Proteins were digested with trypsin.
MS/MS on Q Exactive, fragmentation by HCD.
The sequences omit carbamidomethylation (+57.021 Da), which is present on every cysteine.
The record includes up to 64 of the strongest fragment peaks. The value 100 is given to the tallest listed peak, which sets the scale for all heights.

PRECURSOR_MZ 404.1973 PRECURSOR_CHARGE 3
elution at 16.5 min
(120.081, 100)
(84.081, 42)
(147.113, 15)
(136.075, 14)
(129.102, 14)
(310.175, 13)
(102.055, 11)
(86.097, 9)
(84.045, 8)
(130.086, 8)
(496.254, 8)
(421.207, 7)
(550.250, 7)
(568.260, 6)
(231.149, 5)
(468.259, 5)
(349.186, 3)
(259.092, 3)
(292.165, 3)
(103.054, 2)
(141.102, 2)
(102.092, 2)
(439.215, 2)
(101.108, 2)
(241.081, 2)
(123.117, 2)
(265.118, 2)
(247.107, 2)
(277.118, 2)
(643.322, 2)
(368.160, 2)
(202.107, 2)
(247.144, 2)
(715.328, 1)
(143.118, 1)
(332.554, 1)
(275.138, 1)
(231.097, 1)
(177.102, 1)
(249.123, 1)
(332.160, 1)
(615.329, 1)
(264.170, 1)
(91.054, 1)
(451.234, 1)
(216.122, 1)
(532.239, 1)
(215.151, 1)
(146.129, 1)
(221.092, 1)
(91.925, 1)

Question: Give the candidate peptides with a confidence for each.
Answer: KYGFFEEYK (almost certain, 99%)

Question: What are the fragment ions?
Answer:
  84.045 imm. E-H2O
  84.081 imm. K-NH3
  101.108 a1
  102.055 imm. E
  120.081 imm. F
  129.102 y1-H2O
  130.086 y1-NH3
  136.075 imm. Y
  147.113 y1
  221.092 YG internal
  231.097 EE-CO internal
  241.081 EE-H2O internal
  249.123 FE-CO internal
  259.092 EE internal
  264.170 a2
  275.138 b2-NH3
  277.118 FE internal
  292.165 b2
  310.175 y2
  332.160 b3-NH3
  349.186 b3
  368.160 YGF internal
  421.207 y3-H2O
  439.215 y3
  468.259 a4
  496.254 b4
  550.250 y4-H2O
  568.260 y4
  615.329 a5
  643.322 b5
  715.328 y5

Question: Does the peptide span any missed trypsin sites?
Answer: Number missed: 1, directly after K1.

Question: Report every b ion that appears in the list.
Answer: b2, b3, b4 and b5.

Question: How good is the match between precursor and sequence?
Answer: By calculation the m/z is 404.1975, which means an error of -0.5 ppm.